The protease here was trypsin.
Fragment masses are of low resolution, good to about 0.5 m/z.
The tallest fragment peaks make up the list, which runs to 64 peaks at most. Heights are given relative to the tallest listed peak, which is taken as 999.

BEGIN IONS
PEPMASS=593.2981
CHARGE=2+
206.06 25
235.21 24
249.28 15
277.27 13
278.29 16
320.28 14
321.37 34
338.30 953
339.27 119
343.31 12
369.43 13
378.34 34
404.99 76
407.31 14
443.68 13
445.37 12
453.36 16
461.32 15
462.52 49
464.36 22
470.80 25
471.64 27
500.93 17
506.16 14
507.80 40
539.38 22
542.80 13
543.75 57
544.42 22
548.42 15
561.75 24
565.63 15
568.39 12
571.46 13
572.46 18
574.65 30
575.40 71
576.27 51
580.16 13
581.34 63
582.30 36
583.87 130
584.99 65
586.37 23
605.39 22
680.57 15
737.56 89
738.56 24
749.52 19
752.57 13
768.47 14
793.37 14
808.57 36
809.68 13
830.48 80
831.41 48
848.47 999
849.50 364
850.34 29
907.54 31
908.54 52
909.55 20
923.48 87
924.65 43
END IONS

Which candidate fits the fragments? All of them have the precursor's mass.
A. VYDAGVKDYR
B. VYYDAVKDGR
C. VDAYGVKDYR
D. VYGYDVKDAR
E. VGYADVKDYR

A fits best.

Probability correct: 0.99
Assignments: 235.21 = a(2), 321.37 = y(2)-NH3, 338.30 = y(2), 378.34 = b(3), 404.99 = y(7)^2+, 462.52 = y(8)^2+, 581.34 = y(4), 583.87 = parent-H2O^2+, 605.39 = b(6), 737.56 = y(6), 738.56 = y(6) 13C, 808.57 = y(7), 809.68 = y(7) 13C, 830.48 = b(8)-H2O, 848.47 = b(8), 849.50 = b(8) 13C, 923.48 = y(8), 924.65 = y(8) 13C